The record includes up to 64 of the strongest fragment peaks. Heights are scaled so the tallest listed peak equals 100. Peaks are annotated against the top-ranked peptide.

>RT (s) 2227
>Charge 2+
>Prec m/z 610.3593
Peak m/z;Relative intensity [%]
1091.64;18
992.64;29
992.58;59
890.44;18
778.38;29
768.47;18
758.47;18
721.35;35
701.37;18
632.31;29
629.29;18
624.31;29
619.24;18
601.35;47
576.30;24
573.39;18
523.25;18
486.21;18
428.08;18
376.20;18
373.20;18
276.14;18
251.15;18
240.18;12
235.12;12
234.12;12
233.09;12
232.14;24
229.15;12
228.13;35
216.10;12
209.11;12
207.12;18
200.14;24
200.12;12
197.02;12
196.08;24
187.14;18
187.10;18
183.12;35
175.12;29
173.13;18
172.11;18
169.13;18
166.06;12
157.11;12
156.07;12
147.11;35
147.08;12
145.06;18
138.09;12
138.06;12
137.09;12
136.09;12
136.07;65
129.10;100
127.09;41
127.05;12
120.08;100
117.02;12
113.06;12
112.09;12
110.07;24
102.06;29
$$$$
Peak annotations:
mz,ion
147.11,y1
573.39,y5
758.47,y7
992.58,y9
1091.64,y10
228.13,b2
629.29,b6-18
200.14,a2
601.35,precursor-18^2
120.08,immonium F
Proposed sequence: QVFSGQIVTIK (confidence 0.98)
Formula: C56H94N14O16 | Calculated mass: 1218.6972 Da | Error: +5.6 ppm | Bonds covered: 5 of 10 | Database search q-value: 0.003 | Residues the ladder does not order: F3-S4, G5-Q6, I7-I10

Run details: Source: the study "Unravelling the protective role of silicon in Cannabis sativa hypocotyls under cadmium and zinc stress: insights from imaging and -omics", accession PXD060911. The sample analysed here came from Cannabis sativa. Conditions of this sample: material: hypocotyl; treatment: cadmium + silicon. The peptides come from proteins digested with trypsin. The peptide ions were fragmented by CID; the mass spectrometer was TripleTOF 6600.